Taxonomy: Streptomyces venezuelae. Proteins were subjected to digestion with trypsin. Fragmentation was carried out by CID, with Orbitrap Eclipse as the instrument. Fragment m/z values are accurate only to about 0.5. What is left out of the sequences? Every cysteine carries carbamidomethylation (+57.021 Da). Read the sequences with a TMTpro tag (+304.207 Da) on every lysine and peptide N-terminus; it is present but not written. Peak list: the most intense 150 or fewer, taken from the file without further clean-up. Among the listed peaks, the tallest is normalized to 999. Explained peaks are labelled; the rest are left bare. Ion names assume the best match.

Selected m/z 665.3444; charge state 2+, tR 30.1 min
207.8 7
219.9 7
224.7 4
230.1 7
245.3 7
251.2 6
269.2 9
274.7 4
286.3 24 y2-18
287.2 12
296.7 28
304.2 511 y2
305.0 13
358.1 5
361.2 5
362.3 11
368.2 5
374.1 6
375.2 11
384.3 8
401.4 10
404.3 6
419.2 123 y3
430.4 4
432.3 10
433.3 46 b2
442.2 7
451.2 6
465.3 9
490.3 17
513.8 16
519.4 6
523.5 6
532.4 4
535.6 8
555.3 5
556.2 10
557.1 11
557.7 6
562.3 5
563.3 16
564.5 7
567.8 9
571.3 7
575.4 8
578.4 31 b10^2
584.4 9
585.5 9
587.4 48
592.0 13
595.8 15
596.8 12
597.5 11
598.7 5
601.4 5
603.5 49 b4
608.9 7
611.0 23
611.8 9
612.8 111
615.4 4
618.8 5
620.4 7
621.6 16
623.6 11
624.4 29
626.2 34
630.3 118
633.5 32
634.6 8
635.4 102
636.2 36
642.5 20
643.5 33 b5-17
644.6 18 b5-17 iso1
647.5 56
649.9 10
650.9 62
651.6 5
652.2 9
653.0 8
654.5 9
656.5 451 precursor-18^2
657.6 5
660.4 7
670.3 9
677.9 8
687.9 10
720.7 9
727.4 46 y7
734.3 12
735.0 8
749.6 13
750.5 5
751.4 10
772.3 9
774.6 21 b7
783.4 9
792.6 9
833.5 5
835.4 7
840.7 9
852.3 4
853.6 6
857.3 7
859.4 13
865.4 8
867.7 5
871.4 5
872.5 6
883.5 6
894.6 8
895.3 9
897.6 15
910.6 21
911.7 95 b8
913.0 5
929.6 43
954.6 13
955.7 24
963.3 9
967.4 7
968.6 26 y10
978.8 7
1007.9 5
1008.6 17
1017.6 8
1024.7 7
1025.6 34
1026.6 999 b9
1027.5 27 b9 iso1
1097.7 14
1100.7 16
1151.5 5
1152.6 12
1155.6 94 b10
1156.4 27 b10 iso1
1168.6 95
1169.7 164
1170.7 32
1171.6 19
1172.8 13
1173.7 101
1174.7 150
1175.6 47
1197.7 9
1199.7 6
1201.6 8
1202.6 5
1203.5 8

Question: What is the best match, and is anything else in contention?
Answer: GAGLGGGHDER - 99%

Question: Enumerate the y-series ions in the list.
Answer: y2, y3, y7 and y10.

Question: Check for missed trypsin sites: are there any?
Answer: Count: 0.

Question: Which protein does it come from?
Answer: ATP-dependent zinc metalloprotease FtsH (ftsH, A0A5P2D8G9), residues 282 to 292.